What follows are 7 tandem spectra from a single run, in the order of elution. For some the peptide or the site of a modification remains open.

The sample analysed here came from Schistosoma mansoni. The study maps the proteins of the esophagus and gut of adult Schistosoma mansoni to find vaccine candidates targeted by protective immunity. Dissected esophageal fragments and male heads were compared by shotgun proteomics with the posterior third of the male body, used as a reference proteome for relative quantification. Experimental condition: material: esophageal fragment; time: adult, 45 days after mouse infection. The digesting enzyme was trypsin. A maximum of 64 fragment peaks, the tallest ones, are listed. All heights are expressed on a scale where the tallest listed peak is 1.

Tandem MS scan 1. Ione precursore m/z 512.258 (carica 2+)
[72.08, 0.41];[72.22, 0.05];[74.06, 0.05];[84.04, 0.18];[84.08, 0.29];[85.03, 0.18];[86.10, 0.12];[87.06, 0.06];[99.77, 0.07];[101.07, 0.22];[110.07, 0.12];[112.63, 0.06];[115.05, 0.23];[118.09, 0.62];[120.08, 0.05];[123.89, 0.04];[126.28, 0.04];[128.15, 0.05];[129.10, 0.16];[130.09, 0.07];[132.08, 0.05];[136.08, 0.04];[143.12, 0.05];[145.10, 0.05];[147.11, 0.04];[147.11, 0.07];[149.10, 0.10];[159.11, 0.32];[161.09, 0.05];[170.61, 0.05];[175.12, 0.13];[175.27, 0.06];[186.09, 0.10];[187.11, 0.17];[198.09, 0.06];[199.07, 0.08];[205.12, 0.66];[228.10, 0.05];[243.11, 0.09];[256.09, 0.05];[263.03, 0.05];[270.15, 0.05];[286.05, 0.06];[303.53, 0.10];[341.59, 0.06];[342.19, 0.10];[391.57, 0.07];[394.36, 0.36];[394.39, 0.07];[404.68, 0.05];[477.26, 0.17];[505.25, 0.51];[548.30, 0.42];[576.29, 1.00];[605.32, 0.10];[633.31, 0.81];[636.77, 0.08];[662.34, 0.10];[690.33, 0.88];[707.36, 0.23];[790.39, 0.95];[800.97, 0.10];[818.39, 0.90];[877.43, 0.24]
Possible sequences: {"RGQYAGGQSV as its M+1 isotope": "near certain, 99%"}
PTMs: none
Backbone bonds with an ion: 7 of 9
Protein match: Sulfhydryl oxidase (A0A5K4FC78)
Taxon: Schistosoma mansoni
Measured neutral mass: 1022.501 Da (M+1 peak)
Identified fragments: 84.04 (imm Q-NH3), 87.06 (int(GG-CO)), 101.07 (imm Q), 115.05 (int(GG)), 118.09 (y1), 136.08 (imm Y), 186.09 (int(GQ)), 187.11 (y2-H2O), 205.12 (y2), 243.11 (int(GGQ)), 342.19 (b3), 477.26 (a4), 505.25 (b4), 548.30 (a5), 576.29 (b5), 605.32 (a6), 633.31 (b6), 662.34 (a7), 690.33 (b7), 790.39 (a8), 818.39 (b8)

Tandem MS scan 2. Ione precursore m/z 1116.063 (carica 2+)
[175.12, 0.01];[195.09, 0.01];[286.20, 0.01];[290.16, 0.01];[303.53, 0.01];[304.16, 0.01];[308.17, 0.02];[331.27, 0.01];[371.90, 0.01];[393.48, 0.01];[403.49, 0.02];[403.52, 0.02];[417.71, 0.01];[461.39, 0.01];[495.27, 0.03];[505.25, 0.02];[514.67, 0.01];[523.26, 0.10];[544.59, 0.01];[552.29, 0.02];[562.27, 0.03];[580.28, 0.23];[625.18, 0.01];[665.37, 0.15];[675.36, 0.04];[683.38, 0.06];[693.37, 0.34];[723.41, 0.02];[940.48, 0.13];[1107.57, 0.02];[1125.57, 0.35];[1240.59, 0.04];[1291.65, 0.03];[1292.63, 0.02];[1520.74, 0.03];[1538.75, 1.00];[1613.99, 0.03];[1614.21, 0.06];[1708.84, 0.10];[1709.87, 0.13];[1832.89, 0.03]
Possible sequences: {"GISGAHGIP(+15.99)GKDGQP(+15.99)GSP(+15.99)GPIGAR": "long shot, 35%"}
Measured neutral mass: 2230.111 Da
Identified fragments: 175.12 (y1), 195.09 (int(HG)), 308.17 (int(HGI)), 495.27 (a6), 505.25 (b6-H2O), 523.26 (b6), 552.29 (a7), 562.27 (b7-H2O), 580.28 (b7), 665.37 (a8), 675.36 (b8-H2O), 683.38 (y7), 693.37 (b8), 940.48 (y10), 1125.57 (y12), 1240.59 (y13), 1291.65 (b14), 1520.74 (y16-H2O), 1538.75 (y16)

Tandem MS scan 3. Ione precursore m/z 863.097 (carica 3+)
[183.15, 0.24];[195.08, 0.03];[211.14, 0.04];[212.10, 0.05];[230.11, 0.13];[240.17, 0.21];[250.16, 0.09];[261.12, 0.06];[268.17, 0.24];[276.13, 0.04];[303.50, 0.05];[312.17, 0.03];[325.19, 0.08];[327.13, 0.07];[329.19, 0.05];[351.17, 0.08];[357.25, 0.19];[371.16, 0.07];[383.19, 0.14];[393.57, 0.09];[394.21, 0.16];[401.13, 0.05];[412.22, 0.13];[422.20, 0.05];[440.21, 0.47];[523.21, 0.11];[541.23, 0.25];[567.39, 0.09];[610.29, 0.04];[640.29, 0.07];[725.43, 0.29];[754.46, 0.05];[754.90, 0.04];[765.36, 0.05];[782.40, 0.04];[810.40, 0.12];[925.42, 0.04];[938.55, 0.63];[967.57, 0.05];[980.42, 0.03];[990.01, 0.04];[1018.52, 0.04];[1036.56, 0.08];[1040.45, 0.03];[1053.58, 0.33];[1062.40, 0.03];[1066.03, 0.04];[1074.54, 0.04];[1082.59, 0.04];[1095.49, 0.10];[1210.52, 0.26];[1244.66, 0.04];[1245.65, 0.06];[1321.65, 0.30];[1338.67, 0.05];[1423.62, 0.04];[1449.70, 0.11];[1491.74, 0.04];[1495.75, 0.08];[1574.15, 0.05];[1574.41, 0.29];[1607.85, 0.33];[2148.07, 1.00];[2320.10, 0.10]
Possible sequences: {"GPIGDP(+15.99)GPTGDVGLP(+15.99)GDDGRP(+15.99)GLLGPR": "toss-up, 40%"}
Measured neutral mass: 2586.269 Da
Identified fragments: 183.15 (int(PI-CO)), 211.14 (int(PI)), 240.17 (a3), 250.16 (b3-H2O), 268.17 (b3), 312.17 (y3-NH3), 325.19 (b4), 329.19 (y3), 371.16 (int(PTGD)), 383.19 (int(PIGD)), 401.13 (int(P(+15.99)GDD)), 412.22 (a5), 422.20 (b5-H2O), 440.21 (b5), 541.23 (int(P(+15.99)GPTGD)), 610.29 (b7), 725.43 (y7), 754.90 (y15++), 938.55 (y9), 980.42 (b11), 1036.56 (y10-NH3), 1053.58 (y10), 1066.03 (y22-NH3++), 1074.54 (y22++), 1321.65 (y13-NH3), 1338.67 (y13), 1491.74 (y15-NH3), 1607.85 (y16), 2148.07 (y22), 2320.10 (y24)

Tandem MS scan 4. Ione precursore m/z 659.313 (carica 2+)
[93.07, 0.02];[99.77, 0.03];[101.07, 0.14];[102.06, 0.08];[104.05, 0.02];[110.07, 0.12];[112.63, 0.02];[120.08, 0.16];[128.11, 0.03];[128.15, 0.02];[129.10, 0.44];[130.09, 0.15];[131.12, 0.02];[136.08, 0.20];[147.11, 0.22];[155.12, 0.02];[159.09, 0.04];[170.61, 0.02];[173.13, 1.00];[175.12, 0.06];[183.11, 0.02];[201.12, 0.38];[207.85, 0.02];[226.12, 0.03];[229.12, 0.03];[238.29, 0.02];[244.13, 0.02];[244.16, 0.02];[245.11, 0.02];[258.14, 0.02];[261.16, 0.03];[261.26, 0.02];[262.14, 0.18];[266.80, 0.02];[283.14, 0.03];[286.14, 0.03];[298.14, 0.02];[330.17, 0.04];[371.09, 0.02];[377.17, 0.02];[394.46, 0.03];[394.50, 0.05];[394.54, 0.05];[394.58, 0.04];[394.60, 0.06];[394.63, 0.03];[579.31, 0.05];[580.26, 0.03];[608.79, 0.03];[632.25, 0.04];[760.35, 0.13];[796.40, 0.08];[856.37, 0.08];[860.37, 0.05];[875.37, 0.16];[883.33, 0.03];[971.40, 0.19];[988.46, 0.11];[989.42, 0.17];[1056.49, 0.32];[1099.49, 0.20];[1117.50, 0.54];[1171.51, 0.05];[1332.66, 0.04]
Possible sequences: {"TVELDTFLDDK, carrying a sodium ion in place of a proton (+21.982 Da) at an undetermined site": "very likely, 90%"}
Measured neutral mass: 1316.611 Da
Identified fragments: 102.06 (imm E), 120.08 (imm F), 129.10 (y1-H2O), 130.09 (y1-NH3), 147.11 (y1), 173.13 (a2), 183.11 (b2-H2O), 201.12 (b2), 229.12 (int(VE)), 244.13 (y2-H2O), 245.11 (y2-NH3), 262.14 (y2), 330.17 (b3), 377.17 (y3), 580.26 (b5), 608.79 (y10++), 875.37 (y7), 988.46 (y8), 1056.49 (b9), 1099.49 (y9-H2O), 1117.50 (y9), 1171.51 (b10)

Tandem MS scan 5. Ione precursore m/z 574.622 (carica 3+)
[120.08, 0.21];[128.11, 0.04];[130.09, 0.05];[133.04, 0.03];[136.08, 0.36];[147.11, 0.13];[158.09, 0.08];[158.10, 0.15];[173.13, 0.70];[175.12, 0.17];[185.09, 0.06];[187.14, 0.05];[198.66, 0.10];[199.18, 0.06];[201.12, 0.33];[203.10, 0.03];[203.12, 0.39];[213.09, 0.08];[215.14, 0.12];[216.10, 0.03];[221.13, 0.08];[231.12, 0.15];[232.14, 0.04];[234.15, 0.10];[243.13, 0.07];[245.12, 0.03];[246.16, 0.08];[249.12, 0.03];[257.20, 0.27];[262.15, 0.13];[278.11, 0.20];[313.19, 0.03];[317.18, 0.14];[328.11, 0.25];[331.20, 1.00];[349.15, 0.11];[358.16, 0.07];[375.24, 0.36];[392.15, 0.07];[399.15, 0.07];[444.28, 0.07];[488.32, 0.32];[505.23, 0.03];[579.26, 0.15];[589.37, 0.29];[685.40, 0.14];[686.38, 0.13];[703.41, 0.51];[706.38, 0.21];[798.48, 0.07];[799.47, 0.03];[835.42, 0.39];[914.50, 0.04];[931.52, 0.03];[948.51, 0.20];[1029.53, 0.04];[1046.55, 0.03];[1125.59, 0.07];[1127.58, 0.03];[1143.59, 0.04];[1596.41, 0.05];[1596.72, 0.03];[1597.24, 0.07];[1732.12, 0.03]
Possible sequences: {"MVYNAPDDLNTLLSR": "near certain, 99%"}
PTMs: none
Backbone bonds with an ion: 10 of 14
Measured neutral mass: 1720.844 Da
Identified fragments: 136.08 (imm Y), 158.09 (y1-NH3), 175.12 (y1), 203.12 (a2), 231.12 (b2), 245.12 (y2-NH3), 262.15 (y2), 328.11 (int(PDD)), 349.15 (int(YNA)), 375.24 (y3), 399.15 (int(APDD)), 488.32 (y4), 579.26 (b5), 589.37 (y5), 685.40 (y6-H2O), 686.38 (y6-NH3), 703.41 (y6), 798.48 (y7-H2O), 799.47 (y7-NH3), 914.50 (y8-NH3), 931.52 (y8), 1029.53 (y9-NH3), 1046.55 (y9), 1125.59 (y10-H2O), 1143.59 (y10)

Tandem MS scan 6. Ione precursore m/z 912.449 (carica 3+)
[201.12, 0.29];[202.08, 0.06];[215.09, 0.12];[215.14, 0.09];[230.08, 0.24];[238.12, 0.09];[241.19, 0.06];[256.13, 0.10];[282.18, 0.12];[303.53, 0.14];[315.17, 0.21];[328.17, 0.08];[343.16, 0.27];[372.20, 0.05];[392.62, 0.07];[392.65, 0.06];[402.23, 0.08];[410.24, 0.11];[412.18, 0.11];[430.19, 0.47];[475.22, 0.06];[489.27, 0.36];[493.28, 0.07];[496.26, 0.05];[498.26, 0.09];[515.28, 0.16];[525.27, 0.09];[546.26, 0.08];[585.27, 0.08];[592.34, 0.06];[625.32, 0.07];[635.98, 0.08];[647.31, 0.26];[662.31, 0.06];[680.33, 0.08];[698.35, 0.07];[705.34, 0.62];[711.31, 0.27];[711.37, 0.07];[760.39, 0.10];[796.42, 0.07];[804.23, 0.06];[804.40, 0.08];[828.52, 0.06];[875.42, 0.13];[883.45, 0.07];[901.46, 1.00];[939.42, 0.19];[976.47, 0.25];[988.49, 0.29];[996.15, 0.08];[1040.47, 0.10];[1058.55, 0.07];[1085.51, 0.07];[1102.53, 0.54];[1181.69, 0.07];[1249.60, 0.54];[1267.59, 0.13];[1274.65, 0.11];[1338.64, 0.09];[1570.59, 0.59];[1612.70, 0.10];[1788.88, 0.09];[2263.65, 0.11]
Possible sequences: {"MTLEQSVGPTVDNLFNSPVSESGPTK as its M+1 isotope": "very likely, 90%"}
PTMs: none
Backbone bonds with an ion: 9 of 25
Protein match: Putative arf gtpase-activating protein (A0A3Q0KTV1)
Taxon: Schistosoma mansoni
Measured neutral mass: 2734.325 Da (M+1 peak)
Identified fragments: 215.09 (b2-H2O), 238.12 (int(GPT-H2O)), 256.13 (int(GPT)), 315.17 (int(QSV)), 328.17 (b3-H2O), 343.16 (int(DNL)), 402.23 (y4), 430.19 (int(TVDN)), 475.22 (b4), 489.27 (y5), 585.27 (b5-H2O), 705.34 (y7), 804.40 (y8), 883.45 (y9-H2O), 901.46 (y9), 988.49 (y10), 1085.51 (y11-NH3), 1102.53 (y11), 1249.60 (y12)

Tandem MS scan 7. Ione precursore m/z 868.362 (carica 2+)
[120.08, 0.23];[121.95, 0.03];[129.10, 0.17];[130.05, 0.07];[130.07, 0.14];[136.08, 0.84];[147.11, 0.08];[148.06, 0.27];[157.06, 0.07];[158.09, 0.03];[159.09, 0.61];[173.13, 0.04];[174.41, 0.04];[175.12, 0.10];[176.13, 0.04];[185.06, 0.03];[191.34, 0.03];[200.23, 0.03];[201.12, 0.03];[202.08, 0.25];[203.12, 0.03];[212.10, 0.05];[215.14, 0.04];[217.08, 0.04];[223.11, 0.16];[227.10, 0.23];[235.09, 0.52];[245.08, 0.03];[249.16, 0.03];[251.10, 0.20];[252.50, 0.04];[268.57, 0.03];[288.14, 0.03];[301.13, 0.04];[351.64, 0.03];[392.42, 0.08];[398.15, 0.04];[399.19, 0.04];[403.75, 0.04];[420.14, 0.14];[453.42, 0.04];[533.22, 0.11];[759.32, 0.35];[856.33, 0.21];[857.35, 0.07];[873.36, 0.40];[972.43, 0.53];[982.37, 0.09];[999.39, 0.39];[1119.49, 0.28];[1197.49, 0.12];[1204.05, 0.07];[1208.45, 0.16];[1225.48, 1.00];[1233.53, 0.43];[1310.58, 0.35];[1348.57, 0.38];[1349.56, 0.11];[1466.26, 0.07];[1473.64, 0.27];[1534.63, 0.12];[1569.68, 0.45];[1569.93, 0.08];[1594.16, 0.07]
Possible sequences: {"SNWDNFVNPEIYSE with a sodium ion in place of a proton (+21.982 Da); the site is not settled": "very likely, 90%"}
Protein match: Cytochrome b-c1 complex subunit 7 (O01374)
Taxon: Schistosoma mansoni
Measured neutral mass: 1734.709 Da
Identified fragments: 120.08 (imm F), 130.05 (y1-H2O), 136.08 (imm Y), 148.06 (y1), 159.09 (imm W), 185.06 (b2-NH3), 202.08 (b2), 212.10 (int(NP)), 217.08 (y2-H2O), 223.11 (int(YS-CO)), 235.09 (y2), 251.10 (int(YS)), 301.13 (int(NW)), 398.15 (y3), 759.32 (y6), 856.33 (y7-NH3), 873.36 (y7), 972.43 (y8), 1119.49 (y9), 1197.49 (a10), 1208.45 (b10-NH3), 1225.48 (b10), 1233.53 (y10), 1348.57 (y11), 1534.63 (y12)